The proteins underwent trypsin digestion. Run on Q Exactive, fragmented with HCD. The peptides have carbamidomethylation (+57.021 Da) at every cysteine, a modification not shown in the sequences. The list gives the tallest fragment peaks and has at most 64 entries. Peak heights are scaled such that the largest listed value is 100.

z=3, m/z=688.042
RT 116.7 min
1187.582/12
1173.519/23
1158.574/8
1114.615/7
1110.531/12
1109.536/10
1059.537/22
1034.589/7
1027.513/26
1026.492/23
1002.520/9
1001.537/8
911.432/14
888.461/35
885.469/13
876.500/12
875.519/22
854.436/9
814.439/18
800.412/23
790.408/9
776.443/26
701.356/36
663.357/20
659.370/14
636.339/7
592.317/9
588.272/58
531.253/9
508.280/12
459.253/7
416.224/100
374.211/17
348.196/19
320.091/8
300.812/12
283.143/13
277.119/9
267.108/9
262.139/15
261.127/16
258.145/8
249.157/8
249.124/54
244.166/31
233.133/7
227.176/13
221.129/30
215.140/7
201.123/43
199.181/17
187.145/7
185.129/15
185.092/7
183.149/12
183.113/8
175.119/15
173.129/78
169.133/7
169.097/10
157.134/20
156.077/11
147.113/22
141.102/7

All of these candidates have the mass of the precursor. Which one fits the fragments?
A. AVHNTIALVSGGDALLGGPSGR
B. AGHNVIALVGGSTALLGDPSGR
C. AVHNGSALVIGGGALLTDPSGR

B fits best.

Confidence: 99%
Assignments: 175.119 y1 | 416.224 y4 | 531.253 y5 | 588.272 y6 | 592.317 b6 | 663.357 b7 | 701.356 y7 | 776.443 b8 | 814.439 y8 | 875.519 b9 | 885.469 y9 | 1059.537 b12-NH3 | 1187.582 y13